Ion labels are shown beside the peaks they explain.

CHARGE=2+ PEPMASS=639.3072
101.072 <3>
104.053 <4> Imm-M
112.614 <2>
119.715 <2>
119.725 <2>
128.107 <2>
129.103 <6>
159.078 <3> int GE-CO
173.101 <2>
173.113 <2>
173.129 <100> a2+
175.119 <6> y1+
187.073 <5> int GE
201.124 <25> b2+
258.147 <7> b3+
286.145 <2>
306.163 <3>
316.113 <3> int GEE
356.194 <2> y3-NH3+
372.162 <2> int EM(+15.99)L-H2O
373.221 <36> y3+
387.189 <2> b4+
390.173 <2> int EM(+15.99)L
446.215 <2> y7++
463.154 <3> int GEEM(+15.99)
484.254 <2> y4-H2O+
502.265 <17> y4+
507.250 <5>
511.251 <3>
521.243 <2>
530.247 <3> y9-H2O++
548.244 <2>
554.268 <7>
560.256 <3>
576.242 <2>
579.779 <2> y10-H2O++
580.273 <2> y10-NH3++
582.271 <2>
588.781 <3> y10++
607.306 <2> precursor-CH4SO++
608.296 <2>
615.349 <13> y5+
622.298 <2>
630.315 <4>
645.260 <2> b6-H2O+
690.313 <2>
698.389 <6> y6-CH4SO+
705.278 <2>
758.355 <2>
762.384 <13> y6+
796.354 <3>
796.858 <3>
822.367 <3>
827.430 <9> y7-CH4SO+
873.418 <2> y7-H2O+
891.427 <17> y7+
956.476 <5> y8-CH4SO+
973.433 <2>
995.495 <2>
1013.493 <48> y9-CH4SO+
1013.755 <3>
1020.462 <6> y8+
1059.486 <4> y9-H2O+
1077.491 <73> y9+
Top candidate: TVGEEM(+15.99)LEPTR - 0.99
Modified residues: oxidation on M6
Molecular formula: C52H88N14O21S
Calculated mass: 1276.5969 Da
Mass error: +2.3 ppm
Order not shown by the fragments: P9-T10

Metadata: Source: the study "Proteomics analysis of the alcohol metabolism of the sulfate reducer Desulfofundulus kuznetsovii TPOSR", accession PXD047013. The material is from Desulfofundulus sp. TPOSR. Recorded for this sample: strain: TPOSR (DSM 110707); genome: GCF_011393055.1; material: cells; treatment: lactate (20 mM) as electron donor; time: mid-exponential phase. Digested with trypsin. The fragmentation method was HCD, and the measurements were made on Orbitrap Exploris 480.